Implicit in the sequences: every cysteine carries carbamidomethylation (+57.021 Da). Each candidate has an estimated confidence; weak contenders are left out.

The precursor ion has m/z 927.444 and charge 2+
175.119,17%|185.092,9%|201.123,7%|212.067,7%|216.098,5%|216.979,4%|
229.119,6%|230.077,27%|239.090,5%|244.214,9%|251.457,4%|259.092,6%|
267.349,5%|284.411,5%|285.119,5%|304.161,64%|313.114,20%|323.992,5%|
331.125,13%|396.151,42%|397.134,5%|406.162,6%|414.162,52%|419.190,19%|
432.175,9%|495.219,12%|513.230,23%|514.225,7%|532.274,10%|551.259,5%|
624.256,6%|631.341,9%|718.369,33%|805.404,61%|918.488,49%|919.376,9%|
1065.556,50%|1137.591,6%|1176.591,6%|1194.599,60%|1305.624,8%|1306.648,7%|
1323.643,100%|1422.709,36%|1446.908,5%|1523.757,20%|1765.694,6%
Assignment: DNTTVEEFLSSVIDER
Estimated probability: 0.99
Mods: none
Elemental formula: C78H124N20O32
Theoretical neutral mass: 1852.8691 Da
Share of listed intensity explained: 83%
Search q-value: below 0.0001
Protein: Sin1 middle CRIM domain-containing protein (EHI_007280, C4M7C2)
Residues: 260-275
Measured neutral mass: 1852.873 Da
Marked peaks: y1 (175.119), int(TV) (201.123), b2-H2O (212.067), int(NT) (216.098), int(VE) (229.119), b2 (230.077), int(EE) (259.092), y2 (304.161), b3-H2O (313.114), b3 (331.125), int(EEF) (406.162), b4-H2O (414.162), y3 (419.190), b4 (432.175), b5-H2O (513.230), y4 (532.274), y5 (631.341), y6 (718.369), y7 (805.404), y8 (918.488), b8-NH3 (919.376), y9 (1065.556), y10-H2O (1176.591), y10 (1194.599), y11-H2O (1305.624), y11 (1323.643), y12 (1422.709), y13 (1523.757)

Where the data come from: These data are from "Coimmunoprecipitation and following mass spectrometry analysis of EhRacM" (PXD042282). The sample was sourced from Entamoeba histolytica HM-1:IMSS. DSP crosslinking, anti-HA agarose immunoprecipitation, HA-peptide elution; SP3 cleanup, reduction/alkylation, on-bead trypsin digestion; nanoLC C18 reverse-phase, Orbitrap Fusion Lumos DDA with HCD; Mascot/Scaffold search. Conditions of this sample: strain: HM-1:IMSS; material: trophozoites; genotype: HA-EhRacM overexpression; treatment: DSP crosslinking; medium: BIS medium; extract: anti-HA co-immunoprecipitation eluate. Enzyme used for proteolysis: trypsin. Mass spectrometer used: Orbitrap Fusion Lumos.